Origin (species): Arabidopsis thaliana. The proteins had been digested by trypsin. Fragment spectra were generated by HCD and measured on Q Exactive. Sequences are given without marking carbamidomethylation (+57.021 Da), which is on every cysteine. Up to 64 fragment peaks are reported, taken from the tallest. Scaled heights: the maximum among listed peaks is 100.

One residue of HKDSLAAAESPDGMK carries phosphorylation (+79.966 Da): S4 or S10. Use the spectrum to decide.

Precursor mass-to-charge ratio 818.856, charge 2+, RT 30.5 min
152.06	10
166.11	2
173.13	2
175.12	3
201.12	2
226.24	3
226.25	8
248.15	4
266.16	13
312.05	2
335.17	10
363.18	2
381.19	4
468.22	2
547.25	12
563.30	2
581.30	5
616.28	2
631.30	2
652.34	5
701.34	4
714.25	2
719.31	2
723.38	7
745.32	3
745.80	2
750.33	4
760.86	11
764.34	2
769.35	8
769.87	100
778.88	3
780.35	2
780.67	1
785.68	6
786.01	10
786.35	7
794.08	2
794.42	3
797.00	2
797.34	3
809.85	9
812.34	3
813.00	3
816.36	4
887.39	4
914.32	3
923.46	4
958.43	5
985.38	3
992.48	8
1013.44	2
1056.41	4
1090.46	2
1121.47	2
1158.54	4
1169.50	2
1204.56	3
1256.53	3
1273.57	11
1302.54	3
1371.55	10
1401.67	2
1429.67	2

Supporting ion data: b5 at 581.30, b6 at 652.34 and b7 at 723.38. Fit: S10, not S4. S10 is the site: HKDSLAAAES(ph)PDGMK.

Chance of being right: 0.99
Matched peaks: 173.13 -> int. SL-CO | 201.12 -> int. SL | 248.15 -> b2-H2O | 266.16 -> b2 | 335.17 -> y3 | 363.18 -> b3-H2O | 381.19 -> b3 | 468.22 -> b4 | 547.25 -> y5 | 563.30 -> b5-H2O | 581.30 -> b5 | 616.28 -> y6-H3PO4 | 631.30 -> b13-H3PO4²⁺ | 652.34 -> b6 | 701.34 -> y14-H3PO4²⁺ | 714.25 -> y6 | 723.38 -> b7 | 745.32 -> y7-H3PO4 | 745.80 -> b14²⁺ | 750.33 -> y14²⁺ | 769.87 -> prec-H3PO4²⁺ | 794.42 -> b8 | 809.85 -> prec-H2O²⁺ | 816.36 -> y8-H3PO4 | 887.39 -> y9-H3PO4 | 923.46 -> b9 | 958.43 -> y10-H3PO4 | 985.38 -> y9 | 992.48 -> b10-H3PO4 | 1056.41 -> y10 | 1090.46 -> b10 | 1158.54 -> y12-H3PO4 | 1169.50 -> y11 | 1204.56 -> b12-H3PO4 | 1256.53 -> y12 | 1273.57 -> y13-H3PO4 | 1302.54 -> b12 | 1371.55 -> y13 | 1401.67 -> y14-H3PO4